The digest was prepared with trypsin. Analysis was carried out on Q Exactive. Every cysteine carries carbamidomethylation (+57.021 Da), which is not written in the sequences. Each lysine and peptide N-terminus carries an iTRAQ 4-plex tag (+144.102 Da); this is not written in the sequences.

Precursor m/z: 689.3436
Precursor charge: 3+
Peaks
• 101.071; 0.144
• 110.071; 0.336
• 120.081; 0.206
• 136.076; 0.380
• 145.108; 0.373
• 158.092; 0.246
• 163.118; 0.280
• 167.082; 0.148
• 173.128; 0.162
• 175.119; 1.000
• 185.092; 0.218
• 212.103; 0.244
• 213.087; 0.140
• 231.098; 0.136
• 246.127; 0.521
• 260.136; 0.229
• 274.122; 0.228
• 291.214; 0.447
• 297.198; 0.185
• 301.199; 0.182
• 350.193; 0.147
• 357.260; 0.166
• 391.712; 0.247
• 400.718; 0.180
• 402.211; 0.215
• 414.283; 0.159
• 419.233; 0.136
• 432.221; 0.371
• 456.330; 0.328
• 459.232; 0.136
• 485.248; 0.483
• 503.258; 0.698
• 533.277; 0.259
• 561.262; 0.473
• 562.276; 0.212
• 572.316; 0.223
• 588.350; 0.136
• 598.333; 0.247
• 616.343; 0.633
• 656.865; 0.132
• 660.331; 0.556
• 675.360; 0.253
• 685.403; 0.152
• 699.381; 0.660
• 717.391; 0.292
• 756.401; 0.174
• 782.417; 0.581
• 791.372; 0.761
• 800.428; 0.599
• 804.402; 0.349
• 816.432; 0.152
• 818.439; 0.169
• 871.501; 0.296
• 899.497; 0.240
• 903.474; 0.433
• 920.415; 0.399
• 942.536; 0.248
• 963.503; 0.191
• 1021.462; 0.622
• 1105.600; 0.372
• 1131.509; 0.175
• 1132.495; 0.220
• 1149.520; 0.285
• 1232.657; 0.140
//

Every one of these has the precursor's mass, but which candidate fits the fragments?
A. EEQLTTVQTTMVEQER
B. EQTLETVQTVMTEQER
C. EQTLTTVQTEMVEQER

It is C, EQTLTTVQTEMVEQER. How many b and y ions does each candidate match? 5 for A, 6 for B and 13 for C.

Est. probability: 99%
Fragment assignments:
m/z 175.119: y1+
m/z 432.221: y3+
m/z 561.262: y4+
m/z 660.331: y5+
m/z 791.372: y6+
m/z 920.415: y7+
m/z 1021.462: y8+
m/z 1149.520: y9+
m/z 402.211: b2+
m/z 503.258: b3+
m/z 616.343: b4+
m/z 717.391: b5+
m/z 818.439: b6+
m/z 158.092: y1-NH3+
m/z 1131.509: y9-H2O+
m/z 1132.495: y9-NH3+
m/z 485.248: b3-H2O+
m/z 598.333: b4-H2O+
m/z 699.381: b5-H2O+
m/z 800.428: b6-H2O+
m/z 899.497: b7-H2O+
m/z 588.350: a4+
m/z 213.087: internal TE-H2O
m/z 231.098: internal TE
m/z 101.071: immonium Q
m/z 145.108: tag ion